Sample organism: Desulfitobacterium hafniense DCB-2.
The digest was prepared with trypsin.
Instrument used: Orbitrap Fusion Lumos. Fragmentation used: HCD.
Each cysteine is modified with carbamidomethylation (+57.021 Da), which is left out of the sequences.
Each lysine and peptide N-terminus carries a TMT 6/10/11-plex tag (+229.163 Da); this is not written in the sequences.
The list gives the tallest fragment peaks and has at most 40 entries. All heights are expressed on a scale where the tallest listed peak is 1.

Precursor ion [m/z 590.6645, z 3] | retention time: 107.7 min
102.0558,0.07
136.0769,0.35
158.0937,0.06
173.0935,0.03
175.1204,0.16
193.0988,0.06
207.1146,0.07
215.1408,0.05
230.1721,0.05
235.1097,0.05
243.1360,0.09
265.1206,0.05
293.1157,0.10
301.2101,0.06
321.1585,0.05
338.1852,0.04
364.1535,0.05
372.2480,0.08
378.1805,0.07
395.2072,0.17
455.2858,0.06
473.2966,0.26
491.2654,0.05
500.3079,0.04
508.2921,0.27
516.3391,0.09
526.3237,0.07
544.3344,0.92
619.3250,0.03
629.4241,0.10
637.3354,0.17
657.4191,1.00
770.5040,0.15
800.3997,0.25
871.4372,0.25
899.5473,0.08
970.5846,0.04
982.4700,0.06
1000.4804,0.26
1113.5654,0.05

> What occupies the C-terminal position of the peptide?
It is arginine (R).

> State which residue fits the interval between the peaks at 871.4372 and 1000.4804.
The step is 129.0432; glutamate (E) has residue mass 129.0426 and matches it.

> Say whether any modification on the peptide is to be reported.
No modification to report.

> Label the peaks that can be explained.
175.1204 y1 +R
338.1852 y2 +Y
395.2072 y3 +G
508.2921 y4 +L
637.3354 y5 +E
800.3997 y6 +Y
871.4372 y7 +A
1000.4804 y8 +E
1113.5654 y9 +I
301.2101 b1 +A
372.2480 b2 +A
473.2966 b3 +T
544.3344 b4 +A
657.4191 b5 +L
770.5040 b6 +I
899.5473 b7 +E
970.5846 b8 +A
158.0937 y1-NH3
321.1585 y2-NH3
378.1805 y3-NH3
491.2654 y4-NH3
619.3250 y5-H2O
982.4700 y8-H2O
455.2858 b3-H2O
526.3237 b4-H2O
516.3391 a4
629.4241 a5
173.0935 AT internal
207.1146 AY-CO internal
215.1408 IE-CO internal
235.1097 AY internal
243.1360 IE internal
265.1206 YE-CO internal
293.1157 YE internal
364.1535 EAY internal
102.0558 imm(E)
136.0769 imm(Y)
230.1721 intact tag

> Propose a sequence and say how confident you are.
AATALIEAYELGYR 99%